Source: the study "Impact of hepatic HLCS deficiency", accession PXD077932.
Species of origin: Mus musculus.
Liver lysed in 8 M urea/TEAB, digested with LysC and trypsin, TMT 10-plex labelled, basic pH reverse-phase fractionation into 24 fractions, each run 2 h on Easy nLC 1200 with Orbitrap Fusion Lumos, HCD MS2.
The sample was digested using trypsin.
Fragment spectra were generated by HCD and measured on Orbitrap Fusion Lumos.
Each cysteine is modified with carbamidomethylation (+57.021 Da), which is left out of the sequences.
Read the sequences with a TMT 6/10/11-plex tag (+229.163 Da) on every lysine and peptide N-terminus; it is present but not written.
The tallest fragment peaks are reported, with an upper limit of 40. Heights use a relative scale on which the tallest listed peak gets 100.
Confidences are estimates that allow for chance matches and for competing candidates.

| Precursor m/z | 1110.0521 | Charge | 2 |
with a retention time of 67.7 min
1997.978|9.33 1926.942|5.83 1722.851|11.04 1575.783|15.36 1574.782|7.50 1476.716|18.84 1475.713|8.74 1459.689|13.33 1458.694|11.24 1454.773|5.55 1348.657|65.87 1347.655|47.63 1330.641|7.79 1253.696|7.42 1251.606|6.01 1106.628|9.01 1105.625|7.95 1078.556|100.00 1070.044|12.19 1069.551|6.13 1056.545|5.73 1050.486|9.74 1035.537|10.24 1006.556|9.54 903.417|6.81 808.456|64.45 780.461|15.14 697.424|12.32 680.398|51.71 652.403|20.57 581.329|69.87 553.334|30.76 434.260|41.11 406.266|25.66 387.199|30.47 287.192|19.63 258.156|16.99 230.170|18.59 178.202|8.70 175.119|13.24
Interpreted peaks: y1 +R 175.119, b1 +G 287.192, b2 +F 434.260, b3 +F 581.329, b4 +V 680.398, b5 +Q 808.456, b7 +PT 1006.556, b8 +V 1105.625, y2-64 258.156, y3-64 387.199, y8-64 903.417, y9-64 1050.486, y12-64 1347.655, y13-64 1475.713, y14-64 1574.782, a2 406.266, a3 553.334, a4 652.403, a5 780.461, tag ion 230.170, b8 13C 1106.628, y12-64 13C 1348.657
Candidates, best first:
1. GFFVQPTVFSNVTDEM(+15.99)R, probability 0.99
Mods: oxidation on M16
Matched intensity: 69%
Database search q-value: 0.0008
Neutral mass: 2218.090 Da
Order not shown by the fragments: P6-T7, F9-M16